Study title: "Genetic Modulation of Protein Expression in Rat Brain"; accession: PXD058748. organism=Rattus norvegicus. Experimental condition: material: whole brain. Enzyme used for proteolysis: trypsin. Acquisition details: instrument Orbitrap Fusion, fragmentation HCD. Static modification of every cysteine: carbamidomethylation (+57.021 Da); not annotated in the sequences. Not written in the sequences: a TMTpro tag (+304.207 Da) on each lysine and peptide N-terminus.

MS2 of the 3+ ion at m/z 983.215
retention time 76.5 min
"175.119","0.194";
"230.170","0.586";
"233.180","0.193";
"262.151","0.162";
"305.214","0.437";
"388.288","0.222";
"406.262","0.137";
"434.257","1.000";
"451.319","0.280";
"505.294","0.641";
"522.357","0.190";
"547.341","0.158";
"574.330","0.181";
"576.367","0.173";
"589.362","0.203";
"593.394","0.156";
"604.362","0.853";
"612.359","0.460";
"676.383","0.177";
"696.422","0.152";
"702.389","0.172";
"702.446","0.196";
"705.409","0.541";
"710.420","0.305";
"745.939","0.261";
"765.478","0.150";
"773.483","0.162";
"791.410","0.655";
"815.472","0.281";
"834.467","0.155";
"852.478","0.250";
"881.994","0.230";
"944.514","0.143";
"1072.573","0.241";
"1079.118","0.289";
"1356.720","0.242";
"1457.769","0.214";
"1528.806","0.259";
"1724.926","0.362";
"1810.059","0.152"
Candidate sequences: {"EIEDKPVATGNIQELQAQISR": "confident"}
Mods: only the fixed ones; Intensity explained: 56%; Backbone bonds with an ion: 16 of 20; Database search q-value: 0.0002
Matched peaks:
y1: 175.119
y2: 262.151
y5: 574.330
y6: 702.389
y7: 815.472
y8: 944.514
y9: 1072.573
y12: 1356.720
y13: 1457.769
y14: 1528.806
y16: 1724.926
y17^2: 1079.118
b1: 434.257
b2: 547.341
b3: 676.383
b4: 791.410
b5^2: 612.359
b7^2: 710.420
b8^2: 745.939
b11^2: 881.994
a1: 406.262
intact tag: 305.214
Probably mixed in: GLNLAANAAVTAAAK/2 at m/z 982.59, with y1 451.319, y2 522.357, b3 589.362, y3 593.394, b4 702.446, y5 765.478, b5 773.483